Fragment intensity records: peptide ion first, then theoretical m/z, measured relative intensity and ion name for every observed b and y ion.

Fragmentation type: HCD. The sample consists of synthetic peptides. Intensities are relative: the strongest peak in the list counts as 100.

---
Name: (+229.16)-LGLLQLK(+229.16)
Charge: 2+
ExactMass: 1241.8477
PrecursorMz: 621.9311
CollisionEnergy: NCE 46
mzs: [343.254, 376.276, 400.276, 489.360, 513.360, 617.418, 626.444, 730.502, 754.502, 843.586, 867.586, 900.608]
intensities: [51, 75, 100, 46, 99, 28, 49, 23, 41, 4, 5, 14]
ann: ["b(1)+", "y(1)+", "b(2)+", "y(2)+", "b(3)+", "y(3)+", "b(4)+", "y(4)+", "b(5)+", "y(5)+", "b(6)+", "y(6)+"]

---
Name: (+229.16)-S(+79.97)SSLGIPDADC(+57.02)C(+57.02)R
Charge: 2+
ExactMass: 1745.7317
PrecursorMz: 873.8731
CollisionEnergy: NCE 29
mzs: [175.119, 335.150, 397.169, 495.180, 610.207, 681.244, 684.317, 741.338, 854.422, 893.324, 1006.408, 1063.430, 1066.502, 1176.514, 1252.566, 1263.546, 1350.578]
intensities: [23, 4, 24, 87, 8, 86, 6, 18, 50, 100, 7, 28, 15, 10, 8, 7, 16]
ann: ["y(1)+", "y(2)+", "b(1)+", "y(3)+", "y(4)+", "y(5)+", "b(4)+", "b(5)+", "b(6)+", "y(7)+", "y(8)+", "y(9)+", "b(8)+", "y(10)+", "b(10)+", "y(11)+", "y(12)+"]

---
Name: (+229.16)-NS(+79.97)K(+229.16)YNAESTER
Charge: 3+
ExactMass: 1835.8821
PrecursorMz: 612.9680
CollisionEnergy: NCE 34
mzs: [175.119, 304.162, 344.213, 405.209, 434.738, 492.241, 511.211, 516.270, 573.291, 608.810, 621.284, 663.846, 673.331, 692.321, 806.364, 831.892, 969.427]
intensities: [100, 4, 21, 3, 10, 34, 13, 24, 33, 13, 13, 46, 13, 21, 17, 17, 9]
ann: ["y(1)+", "y(2)+", "b(1)+", "y(3)+", "b(3)++", "y(4)+", "b(2)+", "b(4)++", "b(5)++", "b(6)++", "y(5)+", "y(9)++", "b(7)++", "y(6)+", "y(7)+", "b(10)++", "y(8)+"]

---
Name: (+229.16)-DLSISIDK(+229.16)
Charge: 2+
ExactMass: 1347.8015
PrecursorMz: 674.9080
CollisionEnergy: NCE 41
mzs: [345.197, 376.276, 458.281, 491.303, 545.313, 604.387, 658.397, 691.419, 745.429, 804.503, 858.513, 891.535, 973.540, 1004.619]
intensities: [100, 93, 40, 28, 83, 14, 29, 35, 36, 10, 6, 15, 21, 10]
ann: ["b(1)+", "y(1)+", "b(2)+", "y(2)+", "b(3)+", "y(3)+", "b(4)+", "y(4)+", "b(5)+", "y(5)+", "b(6)+", "y(6)+", "b(7)+", "y(7)+"]

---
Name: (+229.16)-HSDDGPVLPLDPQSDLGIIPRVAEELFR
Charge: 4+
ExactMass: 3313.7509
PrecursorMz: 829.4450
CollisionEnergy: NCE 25
mzs: [371.172, 419.698, 469.232, 525.775, 574.301, 615.354, 630.843, 647.358, 684.315, 685.701, 688.356, 700.406, 741.336, 755.746, 756.948, 793.441, 814.462, 857.978, 922.007, 937.458, 970.534, 1028.047, 1050.542, 1084.589, 1133.115, 1189.658, 1260.679, 1375.706]
intensities: [2, 26, 76, 40, 6, 1, 2, 15, 3, 3, 9, 1, 7, 71, 2, 13, 1, 3, 2, 19, 52, 17, 47, 7, 100, 6, 1, 5]
ann: ["b(5)++", "b(6)++", "b(7)++", "b(8)++", "b(9)++", "y(10)++", "b(10)++", "y(17)+++", "b(4)+", "y(18)+++", "b(11)++", "y(12)++", "b(5)+", "y(20)+++", "y(13)++", "y(21)+++", "y(14)++", "y(15)++", "y(16)++", "b(7)+", "y(17)++", "y(18)++", "b(8)+", "y(19)++", "y(20)++", "y(21)++", "b(10)+", "b(11)+"]

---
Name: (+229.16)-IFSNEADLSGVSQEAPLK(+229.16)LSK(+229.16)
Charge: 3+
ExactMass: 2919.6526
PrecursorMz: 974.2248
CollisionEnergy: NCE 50
mzs: [343.254, 376.276, 463.308, 490.323, 576.392, 577.355, 691.398, 820.440, 891.477, 1006.504, 1119.588, 1206.620, 1263.642]
intensities: [100, 25, 24, 54, 12, 33, 42, 36, 15, 69, 6, 5, 5]
ann: ["b(1)+", "y(1)+", "y(2)+", "b(2)+", "y(3)+", "b(3)+", "b(4)+", "b(5)+", "b(6)+", "b(7)+", "b(8)+", "b(9)+", "b(10)+"]

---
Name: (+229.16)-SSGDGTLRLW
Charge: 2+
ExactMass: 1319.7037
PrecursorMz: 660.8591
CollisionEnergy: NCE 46
mzs: [205.097, 317.202, 318.181, 404.234, 461.256, 474.282, 502.272, 576.283, 587.366, 633.304, 734.352, 745.436, 847.436, 917.484, 1004.516]
intensities: [28, 28, 13, 14, 22, 10, 9, 100, 5, 66, 78, 78, 23, 7, 4]
ann: ["y(1)+", "b(1)+", "y(2)+", "b(2)+", "b(3)+", "y(3)+", "b(8)++", "b(4)+", "y(4)+", "b(5)+", "b(6)+", "y(6)+", "b(7)+", "y(8)+", "y(9)+"]

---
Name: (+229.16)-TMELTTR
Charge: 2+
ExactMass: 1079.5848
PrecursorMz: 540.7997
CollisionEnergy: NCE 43
mzs: [175.119, 276.167, 331.218, 377.214, 462.258, 490.298, 591.301, 619.341, 704.385, 750.381, 805.433]
intensities: [90, 14, 32, 8, 32, 28, 100, 7, 28, 10, 9]
ann: ["y(1)+", "y(2)+", "b(1)+", "y(3)+", "b(2)+", "y(4)+", "b(3)+", "y(5)+", "b(4)+", "y(6)+", "b(5)+"]

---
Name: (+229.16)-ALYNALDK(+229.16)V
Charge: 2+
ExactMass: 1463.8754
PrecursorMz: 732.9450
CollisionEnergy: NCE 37
mzs: [301.207, 414.291, 475.344, 577.355, 590.371, 674.405, 691.398, 703.455, 762.435, 774.492, 875.519, 888.535, 990.546, 1051.599, 1164.683]
intensities: [76, 57, 100, 25, 19, 13, 26, 16, 24, 15, 10, 18, 35, 17, 11]
ann: ["b(1)+", "b(2)+", "y(2)+", "b(3)+", "y(3)+", "b(8)++", "b(4)+", "y(4)+", "b(5)+", "y(5)+", "b(6)+", "y(6)+", "b(7)+", "y(7)+", "y(8)+"]

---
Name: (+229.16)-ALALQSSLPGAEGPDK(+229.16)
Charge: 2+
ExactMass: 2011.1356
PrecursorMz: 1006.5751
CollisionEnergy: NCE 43
mzs: [301.207, 376.276, 414.291, 485.328, 491.303, 588.355, 598.413, 645.377, 726.471, 774.419, 813.503, 845.457, 900.535, 902.478, 999.531, 1013.619, 1112.615]
intensities: [97, 85, 93, 100, 2, 15, 35, 30, 21, 6, 12, 4, 9, 4, 20, 2, 1]
ann: ["b(1)+", "y(1)+", "b(2)+", "b(3)+", "y(2)+", "y(3)+", "b(4)+", "y(4)+", "b(5)+", "y(5)+", "b(6)+", "y(6)+", "b(7)+", "y(7)+", "y(8)+", "b(8)+", "y(9)+"]

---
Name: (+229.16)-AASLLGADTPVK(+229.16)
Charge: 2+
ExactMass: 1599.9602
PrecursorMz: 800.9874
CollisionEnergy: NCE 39
mzs: [301.207, 372.244, 376.276, 459.276, 475.344, 572.397, 673.445, 685.445, 742.466, 788.472, 813.503, 859.509, 916.530, 928.530, 1029.614, 1142.698, 1225.699, 1229.730, 1300.767]
intensities: [40, 36, 79, 72, 5, 100, 74, 45, 26, 11, 17, 11, 37, 64, 35, 9, 5, 8, 7]
ann: ["b(1)+", "b(2)+", "y(1)+", "b(3)+", "y(2)+", "y(3)+", "y(4)+", "b(5)+", "b(6)+", "y(5)+", "b(7)+", "y(6)+", "y(7)+", "b(8)+", "y(8)+", "y(9)+", "b(11)+", "y(10)+", "y(11)+"]

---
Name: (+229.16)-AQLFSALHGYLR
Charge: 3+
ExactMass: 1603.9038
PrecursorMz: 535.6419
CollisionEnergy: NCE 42
mzs: [175.119, 288.203, 301.207, 323.177, 379.719, 429.266, 451.266, 508.288, 542.350, 645.347, 689.418, 758.431, 776.450, 829.468, 847.488, 916.500, 960.572, 1063.568]
intensities: [39, 5, 23, 48, 5, 100, 6, 96, 80, 61, 31, 44, 48, 24, 35, 19, 10, 4]
ann: ["y(1)+", "y(2)+", "b(1)+", "y(5)++", "y(6)++", "b(2)+", "y(3)+", "y(4)+", "b(3)+", "y(5)+", "b(4)+", "y(6)+", "b(5)+", "y(7)+", "b(6)+", "y(8)+", "b(7)+", "y(9)+"]

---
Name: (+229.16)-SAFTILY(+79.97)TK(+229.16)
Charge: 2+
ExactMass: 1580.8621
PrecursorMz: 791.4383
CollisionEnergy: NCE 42
mzs: [317.202, 376.276, 388.239, 477.323, 535.308, 636.355, 720.353, 749.440, 833.437, 862.524, 946.521, 1047.569, 1105.553, 1194.637, 1206.601, 1265.674]
intensities: [75, 67, 84, 49, 71, 100, 30, 55, 29, 33, 12, 8, 6, 3, 2, 2]
ann: ["b(1)+", "y(1)+", "b(2)+", "y(2)+", "b(3)+", "b(4)+", "y(3)+", "b(5)+", "y(4)+", "b(6)+", "y(5)+", "y(6)+", "b(7)+", "y(7)+", "b(8)+", "y(8)+"]

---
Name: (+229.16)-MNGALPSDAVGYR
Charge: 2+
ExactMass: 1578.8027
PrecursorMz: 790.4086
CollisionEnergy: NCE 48
mzs: [175.119, 338.182, 361.211, 395.204, 475.254, 494.272, 532.275, 565.309, 603.312, 680.336, 716.396, 767.368, 864.421, 900.481, 977.505, 1015.508, 1086.545, 1105.564, 1219.607]
intensities: [72, 9, 40, 16, 34, 8, 71, 91, 100, 4, 44, 2, 10, 1, 1, 10, 2, 3, 2]
ann: ["y(1)+", "y(2)+", "b(1)+", "y(3)+", "b(2)+", "y(4)+", "b(3)+", "y(5)+", "b(4)+", "y(6)+", "b(5)+", "y(7)+", "y(8)+", "b(7)+", "y(9)+", "b(8)+", "b(9)+", "y(11)+", "y(12)+"]